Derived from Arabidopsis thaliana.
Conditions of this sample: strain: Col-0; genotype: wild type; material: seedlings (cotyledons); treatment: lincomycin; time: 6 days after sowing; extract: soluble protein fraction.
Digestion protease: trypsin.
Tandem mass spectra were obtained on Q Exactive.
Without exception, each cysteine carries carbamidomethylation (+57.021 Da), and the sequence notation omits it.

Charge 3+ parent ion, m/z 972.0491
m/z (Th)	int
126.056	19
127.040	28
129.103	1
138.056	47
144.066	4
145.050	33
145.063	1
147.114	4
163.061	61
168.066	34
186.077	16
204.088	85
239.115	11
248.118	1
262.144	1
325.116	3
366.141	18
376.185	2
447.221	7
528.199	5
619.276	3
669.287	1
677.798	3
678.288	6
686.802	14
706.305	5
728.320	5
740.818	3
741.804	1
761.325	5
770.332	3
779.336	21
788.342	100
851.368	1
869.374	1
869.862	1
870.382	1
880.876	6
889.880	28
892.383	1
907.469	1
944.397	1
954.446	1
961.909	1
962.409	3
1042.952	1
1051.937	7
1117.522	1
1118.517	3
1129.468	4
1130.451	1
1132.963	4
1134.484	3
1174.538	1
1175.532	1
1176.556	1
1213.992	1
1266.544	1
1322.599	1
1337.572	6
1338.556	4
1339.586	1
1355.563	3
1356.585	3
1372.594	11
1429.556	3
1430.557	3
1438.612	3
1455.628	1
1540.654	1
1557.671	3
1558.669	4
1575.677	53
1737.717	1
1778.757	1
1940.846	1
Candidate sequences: {"HTAGN[+1540.5285]WSGDANDK picked at isotope +1": 0.90}
Theoretical neutral mass: 2912.1089 Da
Share of listed intensity explained: 64%
Cleavages seen: 8 of 12
Precursor neutral mass: 2913.125 Da (M+1 peak)
Order taken from the database: H1-T2, A3-N5, G8-D9
Peak identities: 129.10 y1-H2O, 138.06 ox HexNAc fragment, 144.07 ox HexNAc fragment, 145.06 SG internal, 147.11 y1, 168.07 ox HexNAc-2H2O, 186.08 ox HexNAc-H2O, 204.09 ox HexNAc, 239.12 b2, 262.14 y2, 366.14 ox HexHexNAc, 376.19 y3, 447.22 y4, 528.20 ox Hex2HexNAc, 619.28 y6, 686.80 Y0++, 706.31 y7, 788.34 Y1++, 889.88 Y2++, 892.38 y8, 1051.94 Y4++, 1132.96 Y5++, 1134.48 y11, 1372.59 Y0, 1575.68 Y1, 1778.76 Y2